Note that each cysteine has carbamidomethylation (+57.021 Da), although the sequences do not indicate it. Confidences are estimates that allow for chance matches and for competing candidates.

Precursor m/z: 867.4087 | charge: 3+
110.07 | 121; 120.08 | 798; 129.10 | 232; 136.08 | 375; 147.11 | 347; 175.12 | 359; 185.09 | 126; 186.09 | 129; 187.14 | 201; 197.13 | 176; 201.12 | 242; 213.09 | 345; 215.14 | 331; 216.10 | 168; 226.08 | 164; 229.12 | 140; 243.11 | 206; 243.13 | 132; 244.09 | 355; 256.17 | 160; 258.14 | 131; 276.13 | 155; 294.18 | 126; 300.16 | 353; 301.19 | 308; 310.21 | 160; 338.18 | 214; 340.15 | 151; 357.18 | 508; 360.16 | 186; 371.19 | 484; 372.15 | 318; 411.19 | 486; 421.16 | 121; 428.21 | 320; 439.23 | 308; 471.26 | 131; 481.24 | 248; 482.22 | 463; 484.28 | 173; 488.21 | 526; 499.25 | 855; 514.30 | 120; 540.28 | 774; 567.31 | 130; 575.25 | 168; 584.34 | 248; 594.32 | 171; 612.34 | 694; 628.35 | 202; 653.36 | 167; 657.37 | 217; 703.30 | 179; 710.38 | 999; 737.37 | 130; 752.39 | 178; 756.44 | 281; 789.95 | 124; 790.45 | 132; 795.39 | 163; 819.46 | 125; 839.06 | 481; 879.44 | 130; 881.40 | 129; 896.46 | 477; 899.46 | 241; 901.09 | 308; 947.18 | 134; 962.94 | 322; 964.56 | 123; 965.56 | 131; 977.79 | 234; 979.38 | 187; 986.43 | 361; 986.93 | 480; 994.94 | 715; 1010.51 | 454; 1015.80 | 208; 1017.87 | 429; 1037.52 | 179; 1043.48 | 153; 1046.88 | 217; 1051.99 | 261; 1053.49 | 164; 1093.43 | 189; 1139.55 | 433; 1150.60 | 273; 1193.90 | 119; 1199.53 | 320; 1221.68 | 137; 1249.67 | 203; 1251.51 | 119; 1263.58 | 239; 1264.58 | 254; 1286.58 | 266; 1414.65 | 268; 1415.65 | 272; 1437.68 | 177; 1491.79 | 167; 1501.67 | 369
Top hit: QDLAAIPDFQSGAM(+15.99)ENWGLTTYR (confidence 99%)
PTMs: oxidation on M14; Chemical formula: C114H170N30O38S; Calculated mass: 2599.2013 Da; Precursor mass error: +1.1 ppm; Explained intensity: 63%; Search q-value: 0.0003; Protein match: Endoplasmic reticulum aminopeptidase 1 (ERAP1, Q9NZ08); Location: 306-328; Species: Homo sapiens; Neutral mass: 2599.204 Da
Fragment matches: 175.12 is y1 +R | 338.18 is y2 +Y | 439.23 is y3 +T | 540.28 is y4 +T | 653.36 is y5 +L | 710.38 is y6 +G | 896.46 is y7 +W | 1010.51 is y8 +N | 1139.55 is y9 +E | 1286.58 is y10 +M(+15.99) | 1414.65 is y12 +GA | 1501.67 is y13 +S | 994.94 is y17++ | 244.09 is b2 +QD | 357.18 is b3 +L | 428.21 is b4 +A | 499.25 is b5 +A | 612.34 is b6 +I | 879.44 is y7-NH3 | 1437.68 is y13-CH4SO | 962.94 is y17-CH4SO++ | 986.43 is y17-NH3++ | 226.08 is b2-H2O | 340.15 is b3-NH3 | 411.19 is b4-NH3 | 481.24 is b5-H2O | 482.22 is b5-NH3 | 594.32 is b6-H2O | 216.10 is a2 | 471.26 is a5 | 584.34 is a6 | 185.09 is int PD-CO | 187.14 is int LT-CO | 197.13 is int LT-H2O | 201.12 is int DL-CO | 213.09 is int PD | 215.14 is int LT | 229.12 is int DL | 256.17 is int LAA | 276.13 is int FQ | 300.16 is int DLA | 360.16 is int PDF | 371.19 is int DLAA | 488.21 is int PDFQ | 575.25 is int PDFQS | 120.08 is imm(F) | 136.08 is imm(Y) | 986.93 is y17-NH3++ iso1 | 1415.65 is y12 iso1

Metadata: The biological material was derived from Homo sapiens. Experimental condition: material: PBMC-derived macrophages; treatment: untreated; time: 48 h; medium: RPMI-1640 with 5% human serum and M-CSF. Enzymatic digestion was performed using trypsin. The instrument in this experiment was Orbitrap Exploris 480; ions were fragmented by HCD.